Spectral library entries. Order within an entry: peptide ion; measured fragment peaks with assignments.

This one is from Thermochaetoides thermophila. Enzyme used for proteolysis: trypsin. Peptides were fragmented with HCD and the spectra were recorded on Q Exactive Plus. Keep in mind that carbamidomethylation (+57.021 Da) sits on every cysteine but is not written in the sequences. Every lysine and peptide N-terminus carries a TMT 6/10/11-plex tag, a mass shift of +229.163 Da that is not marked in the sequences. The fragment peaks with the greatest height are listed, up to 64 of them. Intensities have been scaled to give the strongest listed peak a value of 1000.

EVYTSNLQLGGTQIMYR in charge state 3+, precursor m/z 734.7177
(101.0707,55) "immonium Q"
(110.0709,73)
(120.0802,37)
(136.0753,218) "immonium Y"
(173.4637,85)
(173.4734,36)
(175.1185,120) "y1"
(183.1120,28)
(202.0818,65) "internal SN"
(214.1543,30) "internal LQ-CO"
(228.1337,34) "internal NL"
(230.1696,160) "intact tag"
(242.1495,54) "internal LQ"
(248.1801,136)
(270.1439,31)
(338.1808,54) "y2"
(338.6964,30)
(343.2533,42)
(359.2123,55) "b1"
(361.6989,62)
(376.2746,120)
(387.2033,57)
(396.2092,43)
(433.2952,29)
(453.2308,30)
(457.2385,27)
(458.2798,164) "b2"
(469.2214,80) "y3"
(504.3336,76)
(506.3135,42)
(518.7775,92)
(526.3204,42)
(574.2932,49)
(582.3069,76) "y4"
(619.3594,93)
(621.3431,319) "b3"
(678.3635,28)
(704.3802,73) "b4-H2O"
(710.3613,60) "y5"
(722.3907,277) "b4"
(782.4258,52)
(783.4265,68)
(791.4115,171) "y14^2"
(809.4225,205) "b5"
(811.4163,37) "y6"
(868.4323,208) "y7"
(895.4728,107) "a6"
(898.4468,78)
(899.4523,119)
(905.4531,104) "b6-H2O"
(908.4369,41)
(923.4655,725) "b6"
(925.4545,1000) "y8"
(966.4948,49)
(1008.5530,39) "a7"
(1020.5265,32) "y9-H2O"
(1036.5505,189) "b7"
(1038.5383,545) "y9"
(1062.5135,30)
(1148.5798,42) "y10-H2O"
(1149.5709,106) "y10-NH3"
(1164.6073,96) "b8"
(1166.5966,170) "y10"
(1176.5603,60)
Reliability: 0.99